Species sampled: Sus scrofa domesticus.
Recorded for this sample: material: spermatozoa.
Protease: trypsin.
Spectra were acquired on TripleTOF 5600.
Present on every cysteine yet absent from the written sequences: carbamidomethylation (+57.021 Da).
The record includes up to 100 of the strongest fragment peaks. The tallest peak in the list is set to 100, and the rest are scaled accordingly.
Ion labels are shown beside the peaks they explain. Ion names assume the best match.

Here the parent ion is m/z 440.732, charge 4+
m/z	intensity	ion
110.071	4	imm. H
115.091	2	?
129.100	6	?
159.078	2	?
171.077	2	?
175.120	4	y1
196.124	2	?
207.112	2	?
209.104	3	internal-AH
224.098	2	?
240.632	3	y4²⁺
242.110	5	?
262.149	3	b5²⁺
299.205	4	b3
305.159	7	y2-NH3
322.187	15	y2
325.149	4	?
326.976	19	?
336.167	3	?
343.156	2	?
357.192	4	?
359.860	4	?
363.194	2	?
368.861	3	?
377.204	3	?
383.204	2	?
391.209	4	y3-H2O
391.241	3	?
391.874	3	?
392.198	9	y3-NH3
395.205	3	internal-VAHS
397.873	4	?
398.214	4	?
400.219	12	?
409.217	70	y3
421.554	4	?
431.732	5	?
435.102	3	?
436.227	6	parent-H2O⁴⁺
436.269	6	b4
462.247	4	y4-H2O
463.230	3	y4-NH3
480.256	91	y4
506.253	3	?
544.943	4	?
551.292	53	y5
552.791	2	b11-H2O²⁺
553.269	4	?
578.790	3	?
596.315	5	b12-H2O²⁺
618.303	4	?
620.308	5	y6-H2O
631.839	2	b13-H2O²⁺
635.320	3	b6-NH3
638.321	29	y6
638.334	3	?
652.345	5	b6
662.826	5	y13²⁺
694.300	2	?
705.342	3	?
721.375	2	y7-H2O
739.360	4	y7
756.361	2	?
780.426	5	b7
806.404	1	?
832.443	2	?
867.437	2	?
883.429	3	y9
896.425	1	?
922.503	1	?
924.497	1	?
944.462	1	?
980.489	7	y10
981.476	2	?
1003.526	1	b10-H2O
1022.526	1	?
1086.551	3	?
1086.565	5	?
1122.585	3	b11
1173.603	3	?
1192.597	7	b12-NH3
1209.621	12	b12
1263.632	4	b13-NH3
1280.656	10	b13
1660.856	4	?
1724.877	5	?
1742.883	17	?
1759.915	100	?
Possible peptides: {"KVAHSEKPGSTSAASFR": 0.99}
Calculated mass: 1758.9013 Da
Intensity explained: 58%
Bonds covered: 13 of 16
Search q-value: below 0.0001
Residues whose order the peaks leave open: K1-A3, G9-S10